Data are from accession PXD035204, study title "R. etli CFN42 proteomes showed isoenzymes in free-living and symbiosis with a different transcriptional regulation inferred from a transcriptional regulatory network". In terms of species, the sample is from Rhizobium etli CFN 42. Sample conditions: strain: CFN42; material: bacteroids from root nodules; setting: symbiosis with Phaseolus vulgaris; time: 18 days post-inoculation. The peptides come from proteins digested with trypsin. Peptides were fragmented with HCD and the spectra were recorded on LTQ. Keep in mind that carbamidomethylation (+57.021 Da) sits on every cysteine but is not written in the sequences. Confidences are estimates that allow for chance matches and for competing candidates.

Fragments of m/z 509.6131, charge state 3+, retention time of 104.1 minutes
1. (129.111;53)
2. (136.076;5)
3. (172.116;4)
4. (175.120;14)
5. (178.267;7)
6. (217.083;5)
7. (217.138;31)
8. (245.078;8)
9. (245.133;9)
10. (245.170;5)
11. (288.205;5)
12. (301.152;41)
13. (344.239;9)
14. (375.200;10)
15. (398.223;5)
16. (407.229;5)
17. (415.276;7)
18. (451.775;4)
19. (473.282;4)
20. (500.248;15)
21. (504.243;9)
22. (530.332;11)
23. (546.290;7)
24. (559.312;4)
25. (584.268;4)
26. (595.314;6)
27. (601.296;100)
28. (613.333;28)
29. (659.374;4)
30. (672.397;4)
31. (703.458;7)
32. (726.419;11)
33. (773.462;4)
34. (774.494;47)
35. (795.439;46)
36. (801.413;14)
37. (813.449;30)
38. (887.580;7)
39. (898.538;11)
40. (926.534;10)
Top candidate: RDVELLSIPEAER
Conf.: 99%
Monoisotopic mass: 1525.8100 Da
Explained intensity: 58%
Backbone bonds with an ion: 8 of 12
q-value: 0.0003
Protein: N-acetyl-gamma-glutamyl-phosphate reductase (argC, Q2K9W7)
Taxon: Rhizobium etli
Observed mass: 1525.817 Da
Residues whose order the peaks leave open: R1-E4, A11-E12
Assignments:
- y1, 175.12
- y3, 375.20
- y4, 504.24
- y5, 601.30
- y5²⁺, 301.15
- y7, 801.41
- b4, 500.25
- b5, 613.33
- b6, 726.42
- b7, 813.45
- b7²⁺, 407.23
- b8, 926.53
- y5-NH3, 584.27
- b7-H2O, 795.44
- b7-H2O²⁺, 398.22
- a8, 898.54